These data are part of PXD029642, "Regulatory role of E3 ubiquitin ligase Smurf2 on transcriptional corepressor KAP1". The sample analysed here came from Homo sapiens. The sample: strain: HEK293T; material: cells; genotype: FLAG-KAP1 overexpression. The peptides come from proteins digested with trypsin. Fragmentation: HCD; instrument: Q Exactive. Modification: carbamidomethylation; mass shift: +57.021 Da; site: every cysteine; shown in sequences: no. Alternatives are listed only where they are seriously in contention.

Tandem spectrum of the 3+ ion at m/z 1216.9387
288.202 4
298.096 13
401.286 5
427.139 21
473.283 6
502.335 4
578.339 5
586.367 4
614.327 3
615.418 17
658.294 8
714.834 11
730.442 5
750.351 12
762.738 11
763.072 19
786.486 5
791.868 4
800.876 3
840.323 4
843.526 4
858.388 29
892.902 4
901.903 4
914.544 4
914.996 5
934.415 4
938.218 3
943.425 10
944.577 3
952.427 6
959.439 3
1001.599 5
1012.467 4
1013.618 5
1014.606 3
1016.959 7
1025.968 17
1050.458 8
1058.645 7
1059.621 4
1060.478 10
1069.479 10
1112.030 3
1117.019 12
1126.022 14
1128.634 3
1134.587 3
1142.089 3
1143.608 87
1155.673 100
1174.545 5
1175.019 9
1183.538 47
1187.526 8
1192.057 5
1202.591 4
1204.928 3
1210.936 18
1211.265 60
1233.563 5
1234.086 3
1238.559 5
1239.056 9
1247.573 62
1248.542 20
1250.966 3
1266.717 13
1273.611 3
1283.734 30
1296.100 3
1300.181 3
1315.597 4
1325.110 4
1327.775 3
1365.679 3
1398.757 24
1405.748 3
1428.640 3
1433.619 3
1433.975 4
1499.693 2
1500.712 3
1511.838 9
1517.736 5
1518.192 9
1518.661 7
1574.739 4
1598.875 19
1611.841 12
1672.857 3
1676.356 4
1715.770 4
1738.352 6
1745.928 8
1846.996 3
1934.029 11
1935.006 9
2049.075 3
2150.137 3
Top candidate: CHEPCRPLHQLATDSTFSLDQPGGTLDLTLIR (99%)
Calculated mass: 3647.7825 Da
Explained intensity: 71%
Backbone bonds with an ion: 26 of 31
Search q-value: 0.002
Protein: Transcription intermediary factor 1-beta (TRIM28, Q13263)
Location: 713-744
Observed mass: 3647.794 Da
Termini: one end was not made by the enzyme
Order not fixed by the main ion series: C1-H2, P4-R6, P7-L8, I31-R32
Matched peaks:
mz,ion
1155.67,y11
1247.57,b21^2
1211.27,prec-NH3^3
1183.54,b20^2
1283.73,y12
858.39,b14^2
1398.76,y13
427.14,b3
1598.88,y15
1210.94,prec-H2O^3
615.42,y5
1025.97,b17^2
1126.02,b19^2
298.10,b2
1266.72,y12-NH3
1117.02,b19-H2O^2
750.35,b12^2
1611.84,y29^2
1934.03,y18
714.83,b11^2
1069.48,b18^2
943.43,b16-H2O^2
1060.48,b18-H2O^2
1511.84,y14
1239.06,b21-NH3^2
1175.02,b20-NH3^2
1745.93,y16
658.29,b10^2
1187.53,b9
1050.46,b8
1016.96,b17-H2O^2
952.43,b16^2
1174.55,b20-H2O^2
578.34,y11^2
915.00,y17-H2O^2
401.29,y3
1001.60,y9
1238.56,b21-H2O^2
730.44,y6
791.87,b13-H2O^2
502.34,y4
901.90,b15^2
288.20,y2
840.32,b6
843.53,y7
1676.36,y30^2
892.90,b15-H2O^2
1715.77,b14
800.88,b13^2
1296.10,b22^2
2049.08,y19
1847.00,y17
1428.64,b11
944.58,y8
1300.18,y24^2
1499.69,b12